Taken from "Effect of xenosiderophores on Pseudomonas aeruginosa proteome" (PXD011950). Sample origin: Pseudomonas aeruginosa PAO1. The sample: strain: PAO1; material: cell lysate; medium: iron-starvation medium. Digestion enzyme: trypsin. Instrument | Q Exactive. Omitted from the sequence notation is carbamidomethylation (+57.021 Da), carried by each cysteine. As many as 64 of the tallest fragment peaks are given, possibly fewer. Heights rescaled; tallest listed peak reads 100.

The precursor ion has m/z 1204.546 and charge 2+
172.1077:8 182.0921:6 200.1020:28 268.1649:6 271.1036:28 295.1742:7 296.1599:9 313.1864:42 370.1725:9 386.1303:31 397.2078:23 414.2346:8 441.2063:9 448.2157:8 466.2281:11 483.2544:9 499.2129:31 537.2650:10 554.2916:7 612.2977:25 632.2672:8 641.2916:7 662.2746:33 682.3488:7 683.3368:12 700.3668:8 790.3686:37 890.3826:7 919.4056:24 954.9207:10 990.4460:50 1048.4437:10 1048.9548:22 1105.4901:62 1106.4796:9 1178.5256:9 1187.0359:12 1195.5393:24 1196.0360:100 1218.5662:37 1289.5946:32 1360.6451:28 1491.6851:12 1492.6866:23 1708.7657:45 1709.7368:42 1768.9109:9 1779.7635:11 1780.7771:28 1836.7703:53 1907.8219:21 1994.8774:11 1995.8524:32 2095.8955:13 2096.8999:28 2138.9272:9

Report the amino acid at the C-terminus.
That is histidine (H).

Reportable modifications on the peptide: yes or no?
The answer is no.

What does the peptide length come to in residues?
Residues: 23.

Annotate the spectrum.
m/z 271.1036: y2 +DH
m/z 386.1303: y3 +D
m/z 499.2129: y4 +L
m/z 662.2746: y5 +Y
m/z 790.3686: y6 +K
m/z 919.4056: y7 +E
m/z 990.4460: y8 +A
m/z 1105.4901: y9 +D
m/z 1218.5662: y10 +L
m/z 1289.5946: y11 +A
m/z 1360.6451: y12 +A
m/z 1491.6851: y13 +M
m/z 1779.7635: y16 +AGC
m/z 890.3826: y16²⁺
m/z 1836.7703: y17 +G
m/z 1907.8219: y18 +A
m/z 1994.8774: y19 +S
m/z 2095.8955: y20 +T
m/z 200.1020: b2 +QA
m/z 313.1864: b3 +I
m/z 414.2346: b4 +T
m/z 700.3668: b8
m/z 1048.4437: b11 +GCM
m/z 182.0921: b2-H2O
m/z 295.1742: b3-H2O
m/z 296.1599: b3-NH3
m/z 397.2078: b4-NH3
m/z 483.2544: b5-H2O
m/z 554.2916: b6-H2O
m/z 612.2977: b7-NH3
m/z 682.3488: b8-H2O
m/z 683.3368: b8-NH3
m/z 172.1077: a2
m/z 1195.5393: prec-H2O²⁺
m/z 1196.0360: prec-NH3²⁺
m/z 2096.8999: y20 isotope

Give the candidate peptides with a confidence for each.
QAITSAGAGCMAALDAEKYLDDH
Conf.: near certain, 99%
Other candidates: -

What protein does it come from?
Thioredoxin reductase (trxB1, Q9I0M2), residues 294 to 316.

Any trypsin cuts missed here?
1 altogether: after K18.